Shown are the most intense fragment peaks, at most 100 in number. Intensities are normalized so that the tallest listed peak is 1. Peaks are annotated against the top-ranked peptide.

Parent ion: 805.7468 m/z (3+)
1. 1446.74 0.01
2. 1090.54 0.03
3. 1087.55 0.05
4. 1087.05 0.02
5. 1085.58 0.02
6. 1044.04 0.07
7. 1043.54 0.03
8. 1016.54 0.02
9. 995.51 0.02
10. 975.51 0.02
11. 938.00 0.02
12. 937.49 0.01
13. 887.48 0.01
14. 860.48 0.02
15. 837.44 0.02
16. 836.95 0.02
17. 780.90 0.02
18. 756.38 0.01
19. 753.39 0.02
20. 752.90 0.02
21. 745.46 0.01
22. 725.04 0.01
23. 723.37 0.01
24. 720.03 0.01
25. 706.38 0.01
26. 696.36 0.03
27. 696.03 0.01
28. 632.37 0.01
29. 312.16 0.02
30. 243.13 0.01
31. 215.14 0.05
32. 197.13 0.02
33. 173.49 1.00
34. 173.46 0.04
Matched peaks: 632.37 = y5; 745.46 = y6 +I; 860.48 = y7 +D; 975.51 = y8 +N[Deamidated]; 723.37 = y12^2; 1043.54 = y18^2; 1087.05 = y19^2 +S; 725.04 = y19^3; 243.13 = b2 +EI; 312.16 = b3-H2O; 215.14 = a2; 1044.04 = y18^2 isotope; 1087.55 = y19^2 isotope
Shortlist:
1) EISPDTTLLDLQNN[Deamidated]DISELRK - very likely
PTMs: deamidation on N14
Molecular formula: C102H171N27O40
Calculated monoisotopic mass: 2414.2177 Da
Bonds covered: 7 of 20
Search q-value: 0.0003
Order not fixed by the main ion series: E1-I2, P4-L9, D10-N13, S17-K21

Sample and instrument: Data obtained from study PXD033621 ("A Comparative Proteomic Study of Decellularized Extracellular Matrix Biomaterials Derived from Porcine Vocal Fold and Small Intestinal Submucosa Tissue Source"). Taxonomy: Sus scrofa. The sample: material: vocal fold; treatment: decellularized. Proteins were subjected to digestion with trypsin. Data were collected on Orbitrap Fusion.